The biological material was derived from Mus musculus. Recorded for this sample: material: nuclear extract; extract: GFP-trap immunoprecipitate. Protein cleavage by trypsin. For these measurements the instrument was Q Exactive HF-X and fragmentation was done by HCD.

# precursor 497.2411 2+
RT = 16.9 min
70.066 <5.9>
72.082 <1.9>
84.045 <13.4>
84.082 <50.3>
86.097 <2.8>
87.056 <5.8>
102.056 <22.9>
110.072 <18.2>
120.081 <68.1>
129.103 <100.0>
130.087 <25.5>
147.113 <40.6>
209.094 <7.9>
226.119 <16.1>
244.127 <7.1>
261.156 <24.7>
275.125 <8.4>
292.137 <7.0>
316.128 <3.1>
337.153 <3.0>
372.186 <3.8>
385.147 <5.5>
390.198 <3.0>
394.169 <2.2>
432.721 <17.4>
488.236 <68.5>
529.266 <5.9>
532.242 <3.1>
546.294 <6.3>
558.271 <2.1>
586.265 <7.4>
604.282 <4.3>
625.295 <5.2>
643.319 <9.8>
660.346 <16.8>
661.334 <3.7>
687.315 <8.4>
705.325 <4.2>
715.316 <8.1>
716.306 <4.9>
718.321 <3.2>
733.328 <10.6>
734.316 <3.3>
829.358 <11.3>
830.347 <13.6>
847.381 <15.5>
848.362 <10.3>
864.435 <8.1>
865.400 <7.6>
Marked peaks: 84.045 (Imm-E-H2O), 84.082 (Imm-K-NH3), 87.056 (Imm-N), 102.056 (a1), 120.081 (Imm-F), 129.103 (y1-H2O), 130.087 (y1-NH3), 147.113 (y1), 244.127 (y2-NH3), 261.156 (y2), 316.128 (b3-H2O), 372.186 (y3-H2O), 390.198 (y3), 432.721 (y7²⁺), 488.236 (precursor-H2O²⁺), 546.294 (y4), 604.282 (b5), 643.319 (y5-NH3), 660.346 (y5), 715.316 (b6-H2O), 716.306 (b6-NH3), 733.328 (b6), 829.358 (b7-H2O), 830.347 (b7-NH3), 847.381 (b7), 864.435 (y7)
Shortlist:
  EGFNRENK - 0.99
Mods: none | Elemental formula: C41H64N14O15 | Theoretical neutral mass: 992.4676 Da | Error: +0.1 ppm | Matched intensity: 80% | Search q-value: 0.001 | From protein: ATP-dependent RNA helicase DDX42 (Ddx42, Q810A7) | Organism: Mus musculus | Precursor neutral mass: 992.468 Da | Stretches of unproven order: G2-F3